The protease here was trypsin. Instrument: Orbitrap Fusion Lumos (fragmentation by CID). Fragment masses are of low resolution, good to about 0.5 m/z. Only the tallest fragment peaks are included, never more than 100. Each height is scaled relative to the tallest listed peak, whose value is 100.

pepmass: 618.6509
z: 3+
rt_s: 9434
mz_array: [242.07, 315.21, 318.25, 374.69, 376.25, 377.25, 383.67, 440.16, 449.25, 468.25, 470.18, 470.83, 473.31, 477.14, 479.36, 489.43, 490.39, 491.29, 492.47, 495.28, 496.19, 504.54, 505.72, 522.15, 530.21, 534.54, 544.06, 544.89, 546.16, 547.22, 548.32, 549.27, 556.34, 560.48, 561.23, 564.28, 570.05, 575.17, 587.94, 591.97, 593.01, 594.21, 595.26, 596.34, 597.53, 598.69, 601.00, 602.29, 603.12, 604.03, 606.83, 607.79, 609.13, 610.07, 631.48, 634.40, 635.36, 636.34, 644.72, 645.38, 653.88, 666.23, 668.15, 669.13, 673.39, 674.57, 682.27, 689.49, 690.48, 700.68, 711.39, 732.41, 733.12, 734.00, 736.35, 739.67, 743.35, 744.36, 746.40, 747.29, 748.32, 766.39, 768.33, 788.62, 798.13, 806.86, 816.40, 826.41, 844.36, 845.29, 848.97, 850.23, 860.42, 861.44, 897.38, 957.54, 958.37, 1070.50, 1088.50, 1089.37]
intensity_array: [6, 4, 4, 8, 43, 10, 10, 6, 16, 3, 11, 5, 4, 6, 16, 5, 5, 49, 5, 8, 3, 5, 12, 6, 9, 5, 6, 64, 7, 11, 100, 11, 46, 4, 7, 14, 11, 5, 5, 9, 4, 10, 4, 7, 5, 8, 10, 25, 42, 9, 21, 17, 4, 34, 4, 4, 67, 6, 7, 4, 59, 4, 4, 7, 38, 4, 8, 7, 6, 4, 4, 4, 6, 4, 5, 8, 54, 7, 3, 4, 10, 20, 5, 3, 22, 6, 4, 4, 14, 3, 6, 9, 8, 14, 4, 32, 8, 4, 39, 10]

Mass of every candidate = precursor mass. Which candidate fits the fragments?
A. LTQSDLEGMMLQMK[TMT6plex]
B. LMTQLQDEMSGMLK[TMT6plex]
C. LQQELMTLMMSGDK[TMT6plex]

Pick C, LQQELMTLMMSGDK[TMT6plex]. The matched b and y ions number 11 for A, 5 for B and 17 for C.

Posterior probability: 99%
Labelled peaks: [(548.32, "y_3"), (635.36, "y_4"), (544.89, "b_9++"), (653.88, "b_11++"), (743.35, "b_6"), (491.29, "y_2"), (556.34, "y_8++"), (376.25, "y_1"), (1088.50, "b_9"), (673.39, "b_12-H2O++"), (610.07, "b_10++"), (957.54, "b_8"), (798.13, "y_12-H2O++"), (766.39, "y_5"), (449.25, "y_6++"), (479.36, "b_8++"), (844.36, "b_7"), (505.72, "y_7++"), (549.27, "y_3 iso1"), (748.32, "y_5-H2O"), (377.25, "y_1 iso1"), (1089.37, "b_9 iso1"), (383.67, "y_5++"), (530.21, "y_3-H2O"), (682.27, "b_12++"), (958.37, "b_8 iso1"), (744.36, "b_6 iso1"), (636.34, "y_4 iso1"), (242.07, "b_2"), (806.86, "y_12++"), (492.47, "y_2 iso1"), (1070.50, "b_9-H2O"), (826.41, "b_7-H2O"), (473.31, "y_2-H2O"), (897.38, "y_6"), (845.29, "b_7 iso1")]